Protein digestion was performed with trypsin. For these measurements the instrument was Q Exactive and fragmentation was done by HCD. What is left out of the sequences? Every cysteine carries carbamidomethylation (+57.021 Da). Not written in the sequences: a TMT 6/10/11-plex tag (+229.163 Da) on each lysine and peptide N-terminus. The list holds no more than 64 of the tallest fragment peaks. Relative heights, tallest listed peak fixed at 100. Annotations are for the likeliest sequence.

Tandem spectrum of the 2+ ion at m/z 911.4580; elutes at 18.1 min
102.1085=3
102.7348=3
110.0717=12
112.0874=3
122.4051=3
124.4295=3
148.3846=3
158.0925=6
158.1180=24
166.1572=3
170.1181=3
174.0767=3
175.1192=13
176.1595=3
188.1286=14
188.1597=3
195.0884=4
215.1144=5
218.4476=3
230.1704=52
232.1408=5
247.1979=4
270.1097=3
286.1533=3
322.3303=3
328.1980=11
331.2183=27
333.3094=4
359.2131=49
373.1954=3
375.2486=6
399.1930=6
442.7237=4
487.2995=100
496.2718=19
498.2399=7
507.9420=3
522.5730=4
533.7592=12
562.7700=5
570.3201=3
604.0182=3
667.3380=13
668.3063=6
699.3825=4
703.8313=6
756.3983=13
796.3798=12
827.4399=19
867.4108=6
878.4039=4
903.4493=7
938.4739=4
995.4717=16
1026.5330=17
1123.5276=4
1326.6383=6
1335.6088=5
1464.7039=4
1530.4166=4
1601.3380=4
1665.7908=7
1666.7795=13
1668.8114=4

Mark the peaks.
110.0717 [H immonium], 112.0874 [R-NH3 immonium], 158.0925 [y1-NH3], 175.1192 [y1], 195.0884 [int(HG)], 215.1144 [y2-NH3], 230.1704 [cleaved tag], 232.1408 [y2], 270.1097 [int(GPD)], 328.1980 [y3-NH3], 331.2183 [a1], 359.2131 [b1], 487.2995 [y5], 496.2718 [b2], 533.7592 [b8^2], 667.3380 [b4], 668.3063 [b11^2], 699.3825 [y7], 703.8313 [b12^2], 756.3983 [y8], 796.3798 [b5], 827.4399 [y9], 867.4108 [b6], 938.4739 [y10-NH3], 995.4717 [b7], 1026.5330 [y11], 1123.5276 [b9], 1326.6383 [y14], 1335.6088 [b11]

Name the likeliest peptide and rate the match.
EHGNEAQAGPDAALGR [very strong, 99%]

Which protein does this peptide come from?
3'(2'),5'-bisphosphate nucleotidase 1 (Bpnt1, A0A1B0GRV0), residues 167 to 182.